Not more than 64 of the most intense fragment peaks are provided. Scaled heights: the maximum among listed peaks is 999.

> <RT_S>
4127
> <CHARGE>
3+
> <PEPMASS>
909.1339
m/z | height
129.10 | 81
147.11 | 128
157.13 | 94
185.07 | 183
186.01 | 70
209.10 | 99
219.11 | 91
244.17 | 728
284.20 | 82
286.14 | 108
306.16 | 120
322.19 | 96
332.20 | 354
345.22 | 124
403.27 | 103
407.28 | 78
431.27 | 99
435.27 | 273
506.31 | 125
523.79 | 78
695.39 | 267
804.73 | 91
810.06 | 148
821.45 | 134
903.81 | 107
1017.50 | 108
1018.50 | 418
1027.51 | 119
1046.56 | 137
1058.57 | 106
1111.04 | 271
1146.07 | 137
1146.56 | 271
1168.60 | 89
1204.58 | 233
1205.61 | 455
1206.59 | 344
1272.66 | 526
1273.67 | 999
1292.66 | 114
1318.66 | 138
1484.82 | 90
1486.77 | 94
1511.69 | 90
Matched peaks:
- y1, 147.11
- y2, 244.17
- y3, 345.22
- y10, 1058.57
- y12, 1292.66
- y14, 1486.77
- y22(2+), 1146.07
- y23(3+), 810.06
- b4, 435.27
- b5, 506.31
- b8, 821.45
- b11, 1168.60
- b20(2+), 1027.51
- y1-H2O, 129.10
- y23-H2O(2+), 1205.61
- y25-H2O(2+), 1318.66
- b20-H2O(2+), 1018.50
- a2, 157.13
- a4, 407.28
- GVE internal, 286.14
- LHA internal, 322.19
Match: ALLHASEVFAEAGHSFDTLGVEVTPK
Certainty: fairly high, 90%
Monoisotopic mass: 2724.3759 Da | Precursor mass error: +1.5 ppm | Matched intensity: 44% | Protein match: Dihydrolipoyl dehydrogenase (lpdA-2, Q57AY0) | Residues: 51-76 | Precursor neutral mass: 2724.380 Da | Residues whose order the peaks leave open: A1-L3, S6-V8, F9-E11, G13-H14, S15-F16, D17-G20, V21-V23
Further peaks fit a co-eluting peptide: FALVLPEPTAPIGTYAR [z=2] - b2 219.11, b3 332.20, b4 431.27, y10 1046.56, y12 1272.66, y14 1484.82

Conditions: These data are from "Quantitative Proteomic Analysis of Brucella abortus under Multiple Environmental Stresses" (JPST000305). The sample comes from Brucella abortus. Sample details: strain: 104-M; material: cells. Peptides were generated by digestion with trypsin. The instrument was Q Exactive.